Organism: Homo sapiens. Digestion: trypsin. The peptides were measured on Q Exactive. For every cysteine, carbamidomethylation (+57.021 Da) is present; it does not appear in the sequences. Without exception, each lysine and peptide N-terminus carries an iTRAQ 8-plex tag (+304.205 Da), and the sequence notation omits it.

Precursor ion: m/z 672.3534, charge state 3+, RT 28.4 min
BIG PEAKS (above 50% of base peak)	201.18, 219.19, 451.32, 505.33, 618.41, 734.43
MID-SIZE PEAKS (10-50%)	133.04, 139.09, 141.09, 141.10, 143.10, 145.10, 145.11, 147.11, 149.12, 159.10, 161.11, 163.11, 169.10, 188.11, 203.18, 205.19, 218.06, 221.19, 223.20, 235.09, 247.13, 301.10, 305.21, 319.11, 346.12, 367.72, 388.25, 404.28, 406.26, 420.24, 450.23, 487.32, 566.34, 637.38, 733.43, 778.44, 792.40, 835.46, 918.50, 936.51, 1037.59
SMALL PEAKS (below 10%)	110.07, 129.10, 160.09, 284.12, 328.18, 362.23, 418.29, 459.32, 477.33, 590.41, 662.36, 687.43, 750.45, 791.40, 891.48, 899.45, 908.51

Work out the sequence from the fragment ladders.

Precursor record: m/z 672.3534 | charge 3+ | neutral mass 2014.038 Da.

y ladder as read from the C-terminus, with water plus a proton (19.018) as the base:
y1 451.32: +432.30 = K(+304.21)
y2 566.34: +115.02 = D
y3 637.38: +71.04 = A
y4 734.43: +97.05 = P
From the last y ion to the intact peptide (MH+): 1280.62 = residues not identified by this step

With a proton (1.007) as the starting point, the b ladder from the N-terminus reads:
b1 406.26: +405.25 = T with the terminal +304.21
b2 505.33: +99.07 = V
b3 618.41: +113.08 = L/I
b4 778.44: +160.03 = C(+57.02)
b5 835.46: +57.02 = G
b6 936.51: +101.05 = T

Between the cleavages of b 936.51 and y 734.43, by the precursor mass: 345.11 = residues not identified by this step

These steps get as far as TVLCGT[345.11]PADK, leaving the gaps open. L stands for leucine or isoleucine, which have the same mass.

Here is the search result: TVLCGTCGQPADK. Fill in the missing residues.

345.11 = C[+57.0215]GQ (calculated 345.111)
Its calculated mass is 2014.044 Da, and the precursor gives 2014.038.

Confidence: firm, 99%
Fragment ions:
Imm-C(cam): 133.04
internal-PAD: 284.12
internal-CGT-H2O: 301.10
whole tag: 305.21
internal-CGT: 319.11
internal-CGQ: 346.12
y4^2: 367.72
b1: 406.26
y1: 451.32
a2: 477.33
b2-H2O: 487.32
b2: 505.33
y2: 566.34
a3: 590.41
b3: 618.41
y3: 637.38
y4: 734.43
a4: 750.45
b4: 778.44
b5: 835.46
a6: 908.51
b6-H2O: 918.50
b6: 936.51